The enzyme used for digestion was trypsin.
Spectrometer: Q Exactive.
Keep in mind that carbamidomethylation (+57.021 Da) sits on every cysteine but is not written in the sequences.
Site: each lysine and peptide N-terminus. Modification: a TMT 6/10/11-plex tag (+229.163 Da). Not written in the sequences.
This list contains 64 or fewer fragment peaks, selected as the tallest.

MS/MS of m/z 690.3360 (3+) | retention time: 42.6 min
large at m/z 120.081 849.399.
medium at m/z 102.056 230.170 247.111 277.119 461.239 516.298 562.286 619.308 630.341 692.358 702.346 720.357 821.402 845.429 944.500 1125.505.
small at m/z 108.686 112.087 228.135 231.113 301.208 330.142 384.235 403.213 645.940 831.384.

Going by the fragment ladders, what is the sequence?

Neutral precursor mass: 2067.986 Da, from m/z 690.3360 at charge 3+.

Take water plus a proton (19.018) as the start and read the y series from the C-terminus:
y2 247.111: +228.093 = perhaps D + L/I, or E + V, or M + P, or N + N (order unknown)
y3 403.213: +156.102 = R
y4 516.298: +113.085 = L/I
y5 630.341: +114.043 = N
y7 845.429: +215.088 = perhaps N + T, or Q + S (order unknown)
y8 944.500: +99.071 = V
Mass difference, last y ion to MH+: 1124.49 = a stretch that the mass alone does not identify

b series, N-terminal residue first, counted from a proton (1.007):
b1 301.208: +300.201 = A with the terminal +229.16
b2 461.239: +160.031 = C(+57.02)
b3 562.286: +101.047 = T
b4 619.308: +57.022 = G
b5 720.357: +101.049 = T
b6 849.399: +129.042 = E
b8 1125.505: +276.106 = perhaps E + F (order unknown)

From these steps alone: ACTGTE{276.106}V{215.088}NLR{228.093}. Each L may be isoleucine.

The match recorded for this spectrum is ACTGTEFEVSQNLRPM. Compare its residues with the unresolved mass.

276.106 Da is FE, whose residues add up to 276.111.
215.088 Da is SQ, whose residues add up to 215.091.
228.093 Da is PM, whose residues add up to 228.093.
Peptide mass: 2067.992 Da (calculated).

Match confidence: 99%
Annotated peaks:
imm(E): 102.056
imm(R-17): 112.087
imm(F): 120.081
int. NL: 228.135
cleaved tag: 230.170
y2: 247.111
int. EF: 277.119
b1: 301.208
int. SQN: 330.142
int. NLR: 384.235
y3: 403.213
b2: 461.239
y4: 516.298
b3: 562.286
b4: 619.308
y5: 630.341
a5: 692.358
b5-18: 702.346
b5: 720.357
a6: 821.402
b6-18: 831.384
y7: 845.429
b6: 849.399
y8: 944.500
b8: 1125.505